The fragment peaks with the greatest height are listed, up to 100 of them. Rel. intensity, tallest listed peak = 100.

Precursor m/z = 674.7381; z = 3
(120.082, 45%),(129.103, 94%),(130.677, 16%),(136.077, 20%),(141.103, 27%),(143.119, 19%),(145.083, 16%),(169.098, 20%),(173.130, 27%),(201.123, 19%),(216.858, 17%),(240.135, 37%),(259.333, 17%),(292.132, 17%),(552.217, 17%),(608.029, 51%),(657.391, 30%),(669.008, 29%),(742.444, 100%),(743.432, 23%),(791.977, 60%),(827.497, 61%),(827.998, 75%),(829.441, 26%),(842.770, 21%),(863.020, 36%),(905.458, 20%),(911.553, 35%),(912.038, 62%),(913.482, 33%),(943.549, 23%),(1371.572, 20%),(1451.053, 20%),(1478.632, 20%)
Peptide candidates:
#1 LSPAAVGLLAAFGLDRVPVR	0.90
Elemental formula: C93H156N26O24; Monoisotopic mass: 2021.1786 Da; Precursor mass error: +6.9 ppm; Explained intensity: 50%; Bond coverage: 7 of 19; Protein match: Molybdopterin molybdenumtransferase (DEACI_0233, A0A8S0X148); Measured neutral mass: 2021.192 Da
Labelled peaks:
y14++	742.44
y16++ isotope	828.00
y16++	827.50
y15++	791.98
y18+++	608.03
F immonium	120.08
int. PAA	240.14
y17++	863.02
y8	911.55
y12++	657.39
a2	173.13
b2	201.12

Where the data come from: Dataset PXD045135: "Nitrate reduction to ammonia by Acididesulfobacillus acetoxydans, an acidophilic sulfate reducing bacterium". The origin of the sample is Acididesulfobacillus acetoxydans. The sample was digested using trypsin. The measurements used Orbitrap Exploris 480 as the mass spectrometer and HCD for fragmentation.